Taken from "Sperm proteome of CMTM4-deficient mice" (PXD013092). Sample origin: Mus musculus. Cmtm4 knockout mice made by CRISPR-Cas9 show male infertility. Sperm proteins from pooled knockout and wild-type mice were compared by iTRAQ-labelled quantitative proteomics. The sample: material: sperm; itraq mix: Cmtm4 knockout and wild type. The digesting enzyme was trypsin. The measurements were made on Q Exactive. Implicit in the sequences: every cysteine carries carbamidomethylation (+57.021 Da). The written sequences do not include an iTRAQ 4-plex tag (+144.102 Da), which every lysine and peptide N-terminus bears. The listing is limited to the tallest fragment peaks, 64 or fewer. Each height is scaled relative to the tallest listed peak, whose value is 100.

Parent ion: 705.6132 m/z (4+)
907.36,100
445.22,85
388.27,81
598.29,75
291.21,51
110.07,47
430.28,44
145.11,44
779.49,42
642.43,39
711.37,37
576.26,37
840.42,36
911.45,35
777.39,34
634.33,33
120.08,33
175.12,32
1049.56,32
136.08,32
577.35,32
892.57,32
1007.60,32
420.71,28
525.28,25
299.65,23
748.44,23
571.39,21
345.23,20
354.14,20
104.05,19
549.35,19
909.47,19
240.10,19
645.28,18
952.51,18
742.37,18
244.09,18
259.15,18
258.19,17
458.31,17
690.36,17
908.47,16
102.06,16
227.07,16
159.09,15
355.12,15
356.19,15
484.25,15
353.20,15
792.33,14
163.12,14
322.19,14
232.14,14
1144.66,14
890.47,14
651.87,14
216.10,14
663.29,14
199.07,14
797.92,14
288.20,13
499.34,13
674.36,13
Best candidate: HAMNLEAVNTYEGTHDIHALILGR (confident, 99%)
PTMs: only the fixed ones; Elemental formula: C120[13C]3H195N36[15N]O37S; Calculated monoisotopic mass: 2818.4306 Da; Mass error: -2.5 ppm; Matched intensity: 44%; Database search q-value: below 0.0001; Organism: Mus musculus; Order not fixed by the main ion series: H1-A2, V8-T10, Y11-E12, G13-T14
Fragment matches: y1 175.12 | y2 232.14 | y3 345.23 | y4 458.31 | y5 571.39 | y6 642.43 | y7 779.49 | y8 892.57 | y9 1007.60 | y10 1144.66 | y12^2 651.87 | y14^2 797.92 | b2 353.20 | b3 484.25 | b4 598.29 | b4^2 299.65 | b5 711.37 | b5^2 356.19 | b6 840.42 | b6^2 420.71 | b7 911.45 | int IHA 322.19 | int THD 354.14 | imm. E 102.06 | imm. M 104.05 | imm. H 110.07 | imm. Y 136.08 | whole tag 145.11